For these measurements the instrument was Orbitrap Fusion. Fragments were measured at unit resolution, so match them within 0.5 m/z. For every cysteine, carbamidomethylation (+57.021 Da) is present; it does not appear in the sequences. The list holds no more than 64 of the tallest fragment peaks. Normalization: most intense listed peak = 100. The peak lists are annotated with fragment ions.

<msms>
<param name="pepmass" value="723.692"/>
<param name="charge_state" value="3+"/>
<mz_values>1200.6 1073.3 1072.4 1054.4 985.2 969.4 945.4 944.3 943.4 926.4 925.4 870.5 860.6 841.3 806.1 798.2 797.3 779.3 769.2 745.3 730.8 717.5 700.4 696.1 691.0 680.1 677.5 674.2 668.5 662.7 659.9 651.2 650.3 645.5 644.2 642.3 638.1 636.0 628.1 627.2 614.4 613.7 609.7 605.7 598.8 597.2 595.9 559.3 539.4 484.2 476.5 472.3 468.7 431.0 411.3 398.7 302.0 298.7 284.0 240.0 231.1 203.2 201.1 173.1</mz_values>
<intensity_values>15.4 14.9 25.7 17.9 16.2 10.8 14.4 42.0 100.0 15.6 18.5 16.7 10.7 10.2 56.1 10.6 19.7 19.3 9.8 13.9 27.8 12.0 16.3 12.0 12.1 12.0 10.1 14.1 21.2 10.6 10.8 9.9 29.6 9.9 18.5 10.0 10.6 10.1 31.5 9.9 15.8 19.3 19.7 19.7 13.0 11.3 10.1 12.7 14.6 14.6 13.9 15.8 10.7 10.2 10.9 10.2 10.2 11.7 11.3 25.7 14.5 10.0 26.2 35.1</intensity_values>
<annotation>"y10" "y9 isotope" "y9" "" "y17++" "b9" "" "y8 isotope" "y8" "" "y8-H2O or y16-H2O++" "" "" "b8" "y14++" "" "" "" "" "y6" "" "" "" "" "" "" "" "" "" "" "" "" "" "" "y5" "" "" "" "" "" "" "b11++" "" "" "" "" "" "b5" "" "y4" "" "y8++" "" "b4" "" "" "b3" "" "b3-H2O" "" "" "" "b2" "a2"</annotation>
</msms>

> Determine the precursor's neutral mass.
2168.054 Da, obtained as 3 × (m/z − 1.00728).

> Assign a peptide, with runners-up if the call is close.
AETEKPANQKEPTTCHTVK
Probability: 0.99
Competing matches: none close

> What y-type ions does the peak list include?
y4, y5, y6, y8, y9, y10, y14 and y17.

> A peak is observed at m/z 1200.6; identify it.
Identity of m/z 1200.6: y10 - the last 10 residues (KEPTTCHTVK), charge 1+.

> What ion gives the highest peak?
The signal at m/z 943.4 corresponds to y8, namely the last 8 residues (PTTCHTVK), charge 1+.

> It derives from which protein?
Probable RNA-binding protein 19 (RBM19, Q9Y4C8), residues 279 to 297.